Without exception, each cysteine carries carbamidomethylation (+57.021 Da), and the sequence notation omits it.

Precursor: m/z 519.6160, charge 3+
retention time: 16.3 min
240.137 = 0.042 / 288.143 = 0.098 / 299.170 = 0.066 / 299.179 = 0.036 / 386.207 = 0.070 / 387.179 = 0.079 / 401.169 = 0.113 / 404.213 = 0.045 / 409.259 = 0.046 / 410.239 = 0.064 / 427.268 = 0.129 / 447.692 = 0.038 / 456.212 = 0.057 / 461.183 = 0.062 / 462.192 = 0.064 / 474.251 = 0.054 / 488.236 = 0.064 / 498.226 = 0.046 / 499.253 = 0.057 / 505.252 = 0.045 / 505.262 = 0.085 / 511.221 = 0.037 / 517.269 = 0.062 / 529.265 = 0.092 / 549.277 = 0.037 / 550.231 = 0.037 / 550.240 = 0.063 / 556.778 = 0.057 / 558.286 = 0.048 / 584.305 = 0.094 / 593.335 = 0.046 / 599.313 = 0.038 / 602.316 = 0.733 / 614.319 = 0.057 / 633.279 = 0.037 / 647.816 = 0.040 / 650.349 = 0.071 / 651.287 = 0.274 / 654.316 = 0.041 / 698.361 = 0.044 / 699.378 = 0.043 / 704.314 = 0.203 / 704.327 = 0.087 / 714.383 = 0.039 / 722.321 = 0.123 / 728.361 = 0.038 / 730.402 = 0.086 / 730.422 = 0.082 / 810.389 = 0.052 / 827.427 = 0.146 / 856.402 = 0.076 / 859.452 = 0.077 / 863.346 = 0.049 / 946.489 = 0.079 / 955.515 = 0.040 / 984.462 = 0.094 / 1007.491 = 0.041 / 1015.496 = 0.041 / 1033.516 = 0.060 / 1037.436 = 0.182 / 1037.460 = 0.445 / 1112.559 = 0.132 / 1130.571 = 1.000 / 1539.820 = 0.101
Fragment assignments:
b2-NH3	240.137
int QAV	299.170
y3-H2O	386.207
int PSSE	401.169
y3	404.213
b4-H2O	409.259
b4-NH3	410.239
b4	427.268
int PTEQ	456.212
y4-NH3	488.236
y4	505.262
int PSSEK	529.265
y10-H2O²⁺	556.778
y5-H2O	584.305
b6-H2O	593.335
y5	602.316
y6	730.402
b8	827.427
y7	859.452
y8	946.489
b9	955.515
y9-H2O	1015.496
y9	1033.516
y10-H2O	1112.559
y10	1130.571
Peptide call: KQAVPSSEKPTEQK (prob. 99%)
PTMs: none
Molecular formula: C66H113N19O24
Theoretical neutral mass: 1555.8206 Da
Share of listed intensity explained: 53%
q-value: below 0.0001
Source protein: Dihydrolipoamide acetyltransferase component of pyruvate dehydrogenase complex (D1632_10155, A0A3M7LB03)
Taxon: Chryseobacterium nematophagum
Precursor neutral mass: 1555.826 Da

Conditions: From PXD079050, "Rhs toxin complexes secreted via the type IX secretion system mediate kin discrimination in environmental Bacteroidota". The analysed material came from Chryseobacterium nematophagum. Experimental condition: material: culture supernatant (secreted proteins); genotype: wild type; time: overnight culture; extract: TCA precipitation. enzyme=trypsin. Instrument of acquisition: timsTOF HT.